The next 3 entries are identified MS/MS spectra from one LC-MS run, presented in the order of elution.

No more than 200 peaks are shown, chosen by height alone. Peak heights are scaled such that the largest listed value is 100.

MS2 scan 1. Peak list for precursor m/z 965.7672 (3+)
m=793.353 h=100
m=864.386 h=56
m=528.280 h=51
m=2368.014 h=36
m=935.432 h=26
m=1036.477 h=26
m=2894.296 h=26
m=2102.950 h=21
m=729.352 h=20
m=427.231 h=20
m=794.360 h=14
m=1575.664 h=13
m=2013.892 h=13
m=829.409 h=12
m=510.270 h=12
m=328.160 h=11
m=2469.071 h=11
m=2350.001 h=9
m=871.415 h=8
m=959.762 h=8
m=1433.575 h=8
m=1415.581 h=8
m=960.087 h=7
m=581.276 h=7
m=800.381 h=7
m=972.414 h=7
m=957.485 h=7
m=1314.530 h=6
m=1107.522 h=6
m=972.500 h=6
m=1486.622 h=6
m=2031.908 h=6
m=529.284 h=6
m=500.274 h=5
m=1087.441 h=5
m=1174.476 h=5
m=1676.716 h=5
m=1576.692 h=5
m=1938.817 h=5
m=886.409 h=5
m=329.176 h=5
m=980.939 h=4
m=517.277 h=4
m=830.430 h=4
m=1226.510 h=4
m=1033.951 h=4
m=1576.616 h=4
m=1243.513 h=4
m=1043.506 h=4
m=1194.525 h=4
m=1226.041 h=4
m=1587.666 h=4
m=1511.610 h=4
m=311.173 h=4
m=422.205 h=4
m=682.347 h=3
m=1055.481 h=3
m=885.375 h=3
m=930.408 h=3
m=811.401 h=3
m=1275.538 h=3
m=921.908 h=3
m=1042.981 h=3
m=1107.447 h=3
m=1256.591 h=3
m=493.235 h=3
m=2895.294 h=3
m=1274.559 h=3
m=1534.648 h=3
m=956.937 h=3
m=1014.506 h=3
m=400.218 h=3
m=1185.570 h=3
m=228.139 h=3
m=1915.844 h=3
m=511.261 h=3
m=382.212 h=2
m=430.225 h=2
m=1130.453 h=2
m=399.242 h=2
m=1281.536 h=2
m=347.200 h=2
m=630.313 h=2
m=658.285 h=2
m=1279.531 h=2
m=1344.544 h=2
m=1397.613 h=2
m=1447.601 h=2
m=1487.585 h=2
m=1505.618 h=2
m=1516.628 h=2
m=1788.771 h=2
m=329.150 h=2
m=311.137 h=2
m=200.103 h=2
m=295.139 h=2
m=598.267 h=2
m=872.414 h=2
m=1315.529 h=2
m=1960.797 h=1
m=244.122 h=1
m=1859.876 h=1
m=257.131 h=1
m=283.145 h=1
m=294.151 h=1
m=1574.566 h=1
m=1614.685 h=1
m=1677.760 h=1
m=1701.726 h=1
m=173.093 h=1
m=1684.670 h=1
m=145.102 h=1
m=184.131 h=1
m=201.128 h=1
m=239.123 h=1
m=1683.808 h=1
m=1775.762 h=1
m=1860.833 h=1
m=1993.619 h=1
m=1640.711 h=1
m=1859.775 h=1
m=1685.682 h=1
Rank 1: AQQVTPGFGAGGNAQDDSSATAAPDSM[+15.9949]TAR (confidence 99%)
PTMs: oxidation on M27 | Mass error: +2.1 ppm | Bond coverage: 19 of 29 | Measured neutral mass: 2894.280 Da | Order taken from the database: A1-Q2, P6-G7, G9-A10, G12-N13, D16-S18, P24-D25, S26-M27, T28-R30
Ions assigned: int AT (173.093) | b2 (200.103) | b3-NH3 (311.137) | b3 (328.160) | y3 (347.200) | b4 (427.231) | b5-H2O (510.270) | b5-NH3 (511.261) | y5-CH4SO (517.277) | b5 (528.280) | b5 M+1 (529.284) | y5 (581.276) | b7 (682.347) | y7-CH4SO (729.352) | y7 (793.353) | y7 M+1 (794.360) | b8-H2O (811.401) | b8 (829.409) | y8 (864.386) | y9 (935.432) | b10 (957.485) | precursor-H2O^3+ (959.762) | b11 (1014.506) | y22^2+ (1033.951) | y10 (1036.477) | y11 (1107.522) | b13 (1185.570) | y12 (1194.525) | y26-H2O^2+ (1226.041) | y26-NH3^2+ (1226.510) | b14 (1256.591) | y27-H2O^2+ (1275.538) | y15 (1511.610) | b18 (1701.726) | b19 (1788.771) | y20 (1938.817) | b22-H2O (2013.892) | b22 (2031.908) | b23 (2102.950) | y25-H2O (2350.001) | y25 (2368.014) | y26 (2469.071) | precursor (2895.294)

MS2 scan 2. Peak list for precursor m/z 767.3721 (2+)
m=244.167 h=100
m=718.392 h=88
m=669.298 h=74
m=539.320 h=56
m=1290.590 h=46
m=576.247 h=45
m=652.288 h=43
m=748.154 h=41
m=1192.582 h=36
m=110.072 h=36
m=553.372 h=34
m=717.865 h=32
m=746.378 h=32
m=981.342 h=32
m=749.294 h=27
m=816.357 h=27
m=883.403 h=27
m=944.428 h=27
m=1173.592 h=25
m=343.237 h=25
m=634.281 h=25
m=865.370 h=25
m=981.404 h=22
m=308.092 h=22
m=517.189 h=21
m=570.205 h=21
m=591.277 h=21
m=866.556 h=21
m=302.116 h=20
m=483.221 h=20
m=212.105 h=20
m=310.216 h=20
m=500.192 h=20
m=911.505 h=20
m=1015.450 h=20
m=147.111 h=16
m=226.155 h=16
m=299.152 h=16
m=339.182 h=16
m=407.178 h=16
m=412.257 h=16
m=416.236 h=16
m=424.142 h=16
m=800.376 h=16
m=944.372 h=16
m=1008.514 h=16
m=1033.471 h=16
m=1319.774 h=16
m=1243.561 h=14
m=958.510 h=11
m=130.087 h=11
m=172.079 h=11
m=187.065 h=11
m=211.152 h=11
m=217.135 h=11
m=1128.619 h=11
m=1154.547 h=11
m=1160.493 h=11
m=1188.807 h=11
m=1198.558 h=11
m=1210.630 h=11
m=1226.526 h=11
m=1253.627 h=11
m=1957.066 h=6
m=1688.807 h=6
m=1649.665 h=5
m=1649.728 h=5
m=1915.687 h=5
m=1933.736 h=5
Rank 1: S[+79.9663]M[+15.9949]SEHLSIPIVPK (confidence 85%) or other (confidence 15%)
PTMs: phosphorylation on S1 and oxidation on M2 | Mass error: -0.9 ppm | Bond coverage: 5 of 12 | Measured neutral mass: 1532.730 Da | Order taken from the database: S1-H5, L6-I8, P9-I10
Ions assigned: immonium H (110.072) | y1-NH3 (130.087) | y1 (147.111) | y2-H2O (226.155) | y2 (244.167) | int PIV (310.216) | y3 (343.237) | y5 (553.372) | b5-H3PO4 (570.205) | precursor-H3PO4^2+ (718.392) | y8 (866.556) | b8-H3PO4 (883.403) | b11-H3PO4 (1192.582) | b11 (1290.590)

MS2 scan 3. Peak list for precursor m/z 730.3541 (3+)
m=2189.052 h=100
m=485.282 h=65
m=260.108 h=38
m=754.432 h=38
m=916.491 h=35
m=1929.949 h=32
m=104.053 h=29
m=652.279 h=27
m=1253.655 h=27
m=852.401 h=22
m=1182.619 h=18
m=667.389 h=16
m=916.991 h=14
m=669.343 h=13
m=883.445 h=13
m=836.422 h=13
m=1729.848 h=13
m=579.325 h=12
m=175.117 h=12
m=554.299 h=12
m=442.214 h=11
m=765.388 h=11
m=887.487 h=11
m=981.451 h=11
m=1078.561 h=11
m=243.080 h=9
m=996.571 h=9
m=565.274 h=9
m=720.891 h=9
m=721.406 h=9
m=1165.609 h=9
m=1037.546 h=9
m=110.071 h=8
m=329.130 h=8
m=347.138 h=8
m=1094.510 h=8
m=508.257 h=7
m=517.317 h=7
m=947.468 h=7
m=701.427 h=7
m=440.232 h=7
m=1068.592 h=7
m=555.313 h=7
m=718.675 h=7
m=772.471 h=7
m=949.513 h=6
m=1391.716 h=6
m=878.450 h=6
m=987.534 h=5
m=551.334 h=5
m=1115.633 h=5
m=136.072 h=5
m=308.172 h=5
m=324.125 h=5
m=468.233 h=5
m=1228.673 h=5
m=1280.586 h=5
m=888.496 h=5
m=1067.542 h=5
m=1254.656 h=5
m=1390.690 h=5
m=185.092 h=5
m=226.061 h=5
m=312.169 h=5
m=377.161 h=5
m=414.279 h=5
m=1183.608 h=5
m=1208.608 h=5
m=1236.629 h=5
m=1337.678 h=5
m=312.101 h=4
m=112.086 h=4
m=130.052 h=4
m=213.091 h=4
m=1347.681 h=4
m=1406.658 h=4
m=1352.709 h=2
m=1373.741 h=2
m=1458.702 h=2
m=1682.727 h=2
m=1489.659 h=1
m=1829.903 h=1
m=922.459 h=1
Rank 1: MQSLAGLHADALESLS[+79.9663]PNVR (confidence 99%)
PTMs: phosphorylation on S16 | Mass error: +2.6 ppm | Bond coverage: 10 of 19 | Measured neutral mass: 2188.040 Da | Order taken from the database: M1-Q2, A5-A9, D10-A11, S14-L15, P17-V19
Ions assigned: immonium M (104.053) | immonium H (110.071) | immonium R-NH3 (112.086) | y1 (175.117) | b2-NH3 (243.080) | b2 (260.108) | int GLH (308.172) | b3-H2O (329.130) | b3 (347.138) | b4-H2O (442.214) | y4 (485.282) | y5-H3PO4 (554.299) | y5 (652.279) | y6-H3PO4 (667.389) | b13^2+ (669.343) | y7-H3PO4 (754.432) | y7 (852.401) | y18-H3PO4^2+ (916.491) | y18-H3PO4^2+ M+1 (916.991) | y8 (981.451) | y9 (1094.510) | y11-H3PO4 (1182.619) | b12 (1208.608) | y12-H3PO4 (1253.655) | y12-H3PO4 M+1 (1254.656) | y11 (1280.586) | b13 (1337.678) | y13-H3PO4 (1390.690) | b14-H2O (1406.658) | y16 (1729.848) | y18 (1929.949) | precursor (2189.052)

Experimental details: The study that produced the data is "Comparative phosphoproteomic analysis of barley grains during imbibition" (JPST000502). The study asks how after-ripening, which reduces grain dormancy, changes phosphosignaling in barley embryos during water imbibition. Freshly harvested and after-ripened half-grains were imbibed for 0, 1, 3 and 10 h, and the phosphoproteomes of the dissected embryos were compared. Sample details: organism: Hordeum vulgare; strain: Golden Promise; material: embryo; extract: phosphopeptide enrichment (HAMMOC, titania). Digestion was done with trypsin. Spectrometer: TripleTOF 5600.